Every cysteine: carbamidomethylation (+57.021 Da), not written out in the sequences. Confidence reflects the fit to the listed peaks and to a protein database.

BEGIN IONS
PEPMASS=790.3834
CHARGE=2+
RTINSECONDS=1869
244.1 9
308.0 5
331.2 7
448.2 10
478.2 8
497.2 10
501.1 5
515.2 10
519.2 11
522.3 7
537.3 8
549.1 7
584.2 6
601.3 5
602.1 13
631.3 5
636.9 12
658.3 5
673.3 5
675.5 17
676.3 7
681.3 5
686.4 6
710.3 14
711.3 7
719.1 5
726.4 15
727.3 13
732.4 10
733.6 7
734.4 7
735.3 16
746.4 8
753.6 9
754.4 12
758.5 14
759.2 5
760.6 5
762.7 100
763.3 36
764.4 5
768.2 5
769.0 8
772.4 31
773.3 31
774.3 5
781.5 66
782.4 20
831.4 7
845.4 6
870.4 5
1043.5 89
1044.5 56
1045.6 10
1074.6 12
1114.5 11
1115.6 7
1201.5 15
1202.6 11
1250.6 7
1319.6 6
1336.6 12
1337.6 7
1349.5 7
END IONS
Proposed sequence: SGYASAPHVTMFSPK [99%]
Modified residues: none | Molecular formula: C71H106N18O21S | Calculated mass: 1578.7501 Da | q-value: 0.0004 | Residues whose order the peaks leave open: S1-Y3, P7-V9, T10-M11, P14-K15
Marked peaks: 244.1 (y2), 308.0 (b3), 331.2 (y3), 448.2 (b5-H2O), 478.2 (y4), 519.2 (b6-H2O), 522.3 (y9 2+), 537.3 (b6), 601.3 (y11 2+), 636.9 (y12 2+), 710.3 (y6), 711.3 (y6 iso1), 781.5 (precursor-H2O 2+), 870.4 (b9), 1043.5 (y9), 1044.5 (y9 iso1), 1114.5 (y10), 1115.6 (y10 iso1), 1201.5 (y11), 1202.6 (y11 iso1), 1336.6 (b13), 1337.6 (b13 iso1)

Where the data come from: Sample conditions: run type: standard; material: synthetic tryptic peptide pool. Instrument: Orbitrap Fusion ETD; fragmentation: CID. Fragments were measured at unit resolution, so match them within 0.5 m/z. Material: synthetic peptides.